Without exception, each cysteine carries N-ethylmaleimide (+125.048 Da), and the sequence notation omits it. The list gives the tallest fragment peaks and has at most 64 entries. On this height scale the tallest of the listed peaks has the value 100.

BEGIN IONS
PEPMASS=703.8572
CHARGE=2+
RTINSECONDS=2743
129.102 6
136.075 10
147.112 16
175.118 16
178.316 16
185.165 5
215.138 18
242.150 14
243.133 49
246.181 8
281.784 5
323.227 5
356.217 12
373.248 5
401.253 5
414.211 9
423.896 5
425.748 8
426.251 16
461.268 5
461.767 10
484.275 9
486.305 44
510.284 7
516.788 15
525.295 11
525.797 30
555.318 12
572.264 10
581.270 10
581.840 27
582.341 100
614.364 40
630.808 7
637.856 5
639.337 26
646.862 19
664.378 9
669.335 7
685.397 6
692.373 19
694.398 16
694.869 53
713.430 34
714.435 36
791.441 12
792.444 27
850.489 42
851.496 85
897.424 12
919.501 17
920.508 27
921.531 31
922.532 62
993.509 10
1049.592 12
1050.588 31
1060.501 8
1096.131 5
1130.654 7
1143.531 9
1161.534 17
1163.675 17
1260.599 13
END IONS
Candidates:
1) EQRPGTPMYTVK (confidence 0.85)
2) something else (confidence 0.15)
PTMs: none
Monoisotopic mass: 1405.7024 Da
Cleavages seen: 7 of 11
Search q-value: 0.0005
Precursor neutral mass: 1405.700 Da
Termini: one end was not made by the enzyme
Labelled peaks:
- 129.102: y1-H2O
- 136.075: immonium Y
- 147.112: y1
- 246.181: y2
- 414.211: b3
- 510.284: y4
- 572.264: b10-H2O++
- 581.270: b10++
- 630.808: b11++
- 639.337: y11++
- 669.335: b6
- 897.424: b8
- 993.509: y9
- 1060.501: b9
- 1143.531: b10-H2O
- 1161.534: b10
- 1260.599: b11

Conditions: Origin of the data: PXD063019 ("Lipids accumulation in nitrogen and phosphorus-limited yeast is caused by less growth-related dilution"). Organisms in this study: Yarrowia lipolytica and Rhodotorula toruloides. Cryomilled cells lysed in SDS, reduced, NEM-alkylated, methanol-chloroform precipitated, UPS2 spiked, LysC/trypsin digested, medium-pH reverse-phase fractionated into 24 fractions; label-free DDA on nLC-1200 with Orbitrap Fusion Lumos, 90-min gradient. Conditions of this sample: strain: IFO0880; material: cells; method: label-free data-dependent acquisition, Orbitrap Fusion Lumos. Digestion enzyme: trypsin. Frag. method: HCD.